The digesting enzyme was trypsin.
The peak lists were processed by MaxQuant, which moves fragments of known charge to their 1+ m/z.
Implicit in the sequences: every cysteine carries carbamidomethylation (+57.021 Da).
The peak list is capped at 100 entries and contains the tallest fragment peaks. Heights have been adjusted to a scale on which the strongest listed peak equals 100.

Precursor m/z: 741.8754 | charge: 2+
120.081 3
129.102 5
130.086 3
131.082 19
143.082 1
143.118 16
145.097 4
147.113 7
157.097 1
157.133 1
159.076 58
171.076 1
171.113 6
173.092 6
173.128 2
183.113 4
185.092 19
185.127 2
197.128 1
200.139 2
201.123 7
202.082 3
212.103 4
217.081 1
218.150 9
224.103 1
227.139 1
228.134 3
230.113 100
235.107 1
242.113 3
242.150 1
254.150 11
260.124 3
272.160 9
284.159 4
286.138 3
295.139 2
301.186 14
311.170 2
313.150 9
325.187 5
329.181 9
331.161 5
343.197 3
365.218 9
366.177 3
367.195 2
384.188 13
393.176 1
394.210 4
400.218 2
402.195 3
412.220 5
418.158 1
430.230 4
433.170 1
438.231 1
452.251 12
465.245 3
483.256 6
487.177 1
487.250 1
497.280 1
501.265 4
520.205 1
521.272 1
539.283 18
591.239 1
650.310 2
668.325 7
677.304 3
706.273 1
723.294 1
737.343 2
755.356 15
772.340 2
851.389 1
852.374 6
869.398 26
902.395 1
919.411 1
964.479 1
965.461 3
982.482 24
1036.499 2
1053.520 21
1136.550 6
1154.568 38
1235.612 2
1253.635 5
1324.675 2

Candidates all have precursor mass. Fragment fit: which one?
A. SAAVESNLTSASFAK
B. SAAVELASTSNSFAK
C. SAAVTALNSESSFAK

SAAVTALNSESSFAK, listed as C.

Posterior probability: 0.99
Fragment annotation:
m/z 147.11: y1
m/z 218.15: y2
m/z 365.22: y3
m/z 452.25: y4
m/z 539.28: y5
m/z 668.33: y6
m/z 755.36: y7
m/z 869.40: y8
m/z 982.48: y9
m/z 1053.52: y10
m/z 1154.57: y11
m/z 1253.64: y12
m/z 1324.68: y13
m/z 159.08: b2
m/z 230.11: b3
m/z 329.18: b4
m/z 430.23: b5
m/z 501.27: b6
m/z 129.10: y1-H2O
m/z 130.09: y1-NH3
m/z 200.14: y2-H2O
m/z 201.12: y2-NH3
m/z 521.27: y5-H2O
m/z 650.31: y6-H2O
m/z 737.34: y7-H2O
m/z 851.39: y8-H2O
m/z 852.37: y8-NH3
m/z 964.48: y9-H2O
m/z 965.46: y9-NH3
m/z 1036.50: y10-NH3
m/z 1136.55: y11-H2O
m/z 212.10: b3-H2O
m/z 311.17: b4-H2O
m/z 412.22: b5-H2O
m/z 483.26: b6-H2O
m/z 131.08: a2
m/z 301.19: a4
m/z 143.08: internal AA
m/z 143.12: internal AV-CO
m/z 145.10: internal TA-CO
m/z 157.13: internal AL-CO
m/z 171.11: internal AV
m/z 173.09: internal TA
m/z 185.13: internal AL
m/z 202.08: internal NS
m/z 217.08: internal SE
m/z 228.13: internal LN
m/z 235.11: internal SF
m/z 242.15: internal AAV
m/z 254.15: internal AVT-H2O
m/z 272.16: internal AVT
m/z 343.20: internal AAVT
m/z 393.18: internal SSFA
m/z 400.22: internal TALN
m/z 418.16: internal NSES
m/z 120.08: F immonium